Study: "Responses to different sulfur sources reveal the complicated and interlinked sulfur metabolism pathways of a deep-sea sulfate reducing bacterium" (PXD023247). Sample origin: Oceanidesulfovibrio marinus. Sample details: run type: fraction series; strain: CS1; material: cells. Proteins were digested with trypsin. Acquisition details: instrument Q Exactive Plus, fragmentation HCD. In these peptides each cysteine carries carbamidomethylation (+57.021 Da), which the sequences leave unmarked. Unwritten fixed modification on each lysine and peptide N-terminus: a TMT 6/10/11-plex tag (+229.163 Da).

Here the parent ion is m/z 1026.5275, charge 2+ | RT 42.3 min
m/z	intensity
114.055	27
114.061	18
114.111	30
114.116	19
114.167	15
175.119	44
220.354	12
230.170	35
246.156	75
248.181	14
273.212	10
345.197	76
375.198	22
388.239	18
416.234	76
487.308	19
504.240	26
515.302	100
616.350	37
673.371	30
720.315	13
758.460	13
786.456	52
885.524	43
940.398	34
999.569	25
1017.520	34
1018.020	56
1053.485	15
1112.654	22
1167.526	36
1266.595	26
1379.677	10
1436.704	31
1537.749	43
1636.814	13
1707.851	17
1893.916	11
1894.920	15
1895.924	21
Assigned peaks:
175.119,y(1)
246.156,y(2)
375.198,y(3)
504.240,y(4)
720.315,y(6)
940.398,y(8)
1053.485,y(9)
1167.526,y(10)
1266.595,y(11)
1379.677,y(12)
1436.704,y(13)
1537.749,y(14)
1636.814,y(15)
1707.851,y(16)
345.197,b(1)
416.234,b(2)
515.302,b(3)
616.350,b(4)
673.371,b(5)
786.456,b(6)
885.524,b(7)
999.569,b(8)
1112.654,b(9)
388.239,a(2)
487.308,a(3)
758.460,a(6)
1017.520,precursor-H2O^2
1018.020,precursor-NH3^2
230.170,cleaved tag
Leading candidate: DAVTGLVNLGYSEEEAR
How sure: 99%
Other contenders: none in contention
Chemical formula: C85[13C]4H143N22[15N]O32 | Theoretical neutral mass: 2051.0374 Da | Mass error: +1.5 ppm | Share of listed intensity explained: 84% | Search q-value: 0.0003 | From protein: Holliday junction branch migration complex subunit RuvA (ruvA, A0ABX6NKR4) | Taxon: Oceanidesulfovibrio marinus | Precursor neutral mass: 2051.040 Da | Order not shown by the fragments: G10-Y11, S12-E13